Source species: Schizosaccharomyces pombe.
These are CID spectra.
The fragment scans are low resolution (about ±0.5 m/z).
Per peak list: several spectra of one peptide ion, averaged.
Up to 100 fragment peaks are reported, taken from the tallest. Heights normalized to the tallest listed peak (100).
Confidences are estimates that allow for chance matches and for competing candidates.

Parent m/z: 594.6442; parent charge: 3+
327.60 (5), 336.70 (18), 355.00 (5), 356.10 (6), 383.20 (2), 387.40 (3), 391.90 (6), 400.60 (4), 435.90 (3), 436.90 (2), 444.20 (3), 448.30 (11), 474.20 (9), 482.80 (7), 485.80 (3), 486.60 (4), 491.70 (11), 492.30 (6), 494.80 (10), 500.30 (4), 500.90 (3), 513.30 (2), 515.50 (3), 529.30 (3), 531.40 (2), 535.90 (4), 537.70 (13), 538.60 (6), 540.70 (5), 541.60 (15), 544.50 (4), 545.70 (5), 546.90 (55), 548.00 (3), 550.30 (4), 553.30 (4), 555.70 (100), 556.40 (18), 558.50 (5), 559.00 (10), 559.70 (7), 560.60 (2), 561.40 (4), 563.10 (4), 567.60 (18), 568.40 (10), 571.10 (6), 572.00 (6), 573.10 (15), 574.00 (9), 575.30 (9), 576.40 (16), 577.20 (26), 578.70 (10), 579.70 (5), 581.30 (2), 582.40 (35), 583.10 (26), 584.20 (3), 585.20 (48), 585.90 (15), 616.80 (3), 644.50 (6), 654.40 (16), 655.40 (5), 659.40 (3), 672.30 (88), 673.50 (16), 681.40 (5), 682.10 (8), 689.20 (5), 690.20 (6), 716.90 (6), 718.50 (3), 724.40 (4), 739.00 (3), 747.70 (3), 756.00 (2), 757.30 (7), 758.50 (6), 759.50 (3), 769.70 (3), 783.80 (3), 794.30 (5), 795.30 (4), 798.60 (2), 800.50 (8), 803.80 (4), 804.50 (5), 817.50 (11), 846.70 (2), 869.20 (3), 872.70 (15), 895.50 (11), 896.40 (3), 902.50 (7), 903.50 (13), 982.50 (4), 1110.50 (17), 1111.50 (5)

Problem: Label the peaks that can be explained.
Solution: 387.40 y3+ +LVR; 474.20 y4+ +S; 575.30 y5+ +T; 672.30 y6+ +P; 336.70 y6++; 800.50 y7+ +Q; 494.80 y9++ +TS; 794.30 b6+; 895.50 b7+ +T; 448.30 b7++; 982.50 b8+ +S; 491.70 b8++; 1110.50 b9+ +Q; 555.70 b9++; 654.40 y6-H2O+; 546.90 b9-H2O++; 896.40 b7+ isotope; 1111.50 b9+ isotope

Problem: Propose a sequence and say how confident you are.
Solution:
1. TYRPEFTSQPTSLVR - 99%

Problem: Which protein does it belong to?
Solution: Elongator complex protein 3 (elp3, O14023), residues 457 to 471.

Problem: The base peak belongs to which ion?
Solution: Peak m/z 555.70 -> b9++: the first 9 residues (TYRPEFTSQ), charge 2+.